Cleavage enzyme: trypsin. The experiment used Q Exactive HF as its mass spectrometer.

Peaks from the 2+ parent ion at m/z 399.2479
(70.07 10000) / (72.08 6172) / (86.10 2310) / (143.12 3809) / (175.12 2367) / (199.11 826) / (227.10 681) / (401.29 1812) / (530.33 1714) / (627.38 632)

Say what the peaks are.
y1 +R 175.12
y3 +LL 401.29
y4 +E 530.33
y5 +P 627.38
a2 143.12
internal PE-CO 199.11
internal PE 227.10
immonium P 70.07
immonium V 72.08
immonium L/I 86.10

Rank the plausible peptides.
AVPELLR
ID confidence: 99%

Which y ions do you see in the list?
y1, y3, y4 and y5.